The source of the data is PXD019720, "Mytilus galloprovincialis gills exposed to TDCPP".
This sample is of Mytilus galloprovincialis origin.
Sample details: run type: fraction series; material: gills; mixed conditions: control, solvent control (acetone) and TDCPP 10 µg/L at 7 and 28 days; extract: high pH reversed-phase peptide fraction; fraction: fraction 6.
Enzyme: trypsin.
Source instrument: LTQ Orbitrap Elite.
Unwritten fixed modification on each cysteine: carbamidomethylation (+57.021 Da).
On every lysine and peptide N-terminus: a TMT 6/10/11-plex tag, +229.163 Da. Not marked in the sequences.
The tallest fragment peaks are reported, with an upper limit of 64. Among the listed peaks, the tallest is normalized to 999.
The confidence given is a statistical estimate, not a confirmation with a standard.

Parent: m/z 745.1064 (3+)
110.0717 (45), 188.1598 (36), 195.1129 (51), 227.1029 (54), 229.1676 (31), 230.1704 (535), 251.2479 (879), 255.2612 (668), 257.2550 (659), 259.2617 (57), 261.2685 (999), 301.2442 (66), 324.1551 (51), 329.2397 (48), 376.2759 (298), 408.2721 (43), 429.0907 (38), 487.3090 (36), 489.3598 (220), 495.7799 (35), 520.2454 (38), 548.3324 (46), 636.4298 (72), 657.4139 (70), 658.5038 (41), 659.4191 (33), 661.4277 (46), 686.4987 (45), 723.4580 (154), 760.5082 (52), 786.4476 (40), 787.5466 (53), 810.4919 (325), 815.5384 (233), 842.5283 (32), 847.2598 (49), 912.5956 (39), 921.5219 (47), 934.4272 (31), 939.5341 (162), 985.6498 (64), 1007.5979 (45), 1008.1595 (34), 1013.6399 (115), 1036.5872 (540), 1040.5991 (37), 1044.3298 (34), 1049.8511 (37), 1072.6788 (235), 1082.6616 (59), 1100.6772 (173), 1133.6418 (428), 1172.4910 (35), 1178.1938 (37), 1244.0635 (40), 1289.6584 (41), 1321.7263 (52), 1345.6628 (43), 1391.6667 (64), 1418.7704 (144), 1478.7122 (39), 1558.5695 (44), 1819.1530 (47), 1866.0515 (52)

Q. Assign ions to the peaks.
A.
* 230.1704 = cleaved tag
* 301.2442 = a1+
* 324.1551 = internal-PPE
* 329.2397 = b1+
* 376.2759 = y1+
* 408.2721 = b3++
* 489.3598 = y2+
* 636.4298 = y3+
* 658.5038 = a2+
* 686.4987 = b2+
* 723.4580 = y4+
* 787.5466 = a3+
* 810.4919 = y5+
* 815.5384 = b3+
* 912.5956 = b4+
* 921.5219 = y6-H2O+
* 939.5341 = y6+
* 985.6498 = a5+
* 1013.6399 = b5+
* 1036.5872 = y7+
* 1072.6788 = a6+
* 1082.6616 = b6-H2O+
* 1100.6772 = b6+
* 1133.6418 = y8+
* 1321.7263 = y10+
* 1418.7704 = y11+

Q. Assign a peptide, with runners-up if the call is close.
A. VKEPTSPPESSFIK
Assignment confidence: high

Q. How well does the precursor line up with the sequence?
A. m/z calculated: 745.1064. Resulting error: 0.0 ppm.

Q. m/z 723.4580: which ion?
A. m/z 723.4580 = y4+; the last 4 residues (SFIK), charge 1+.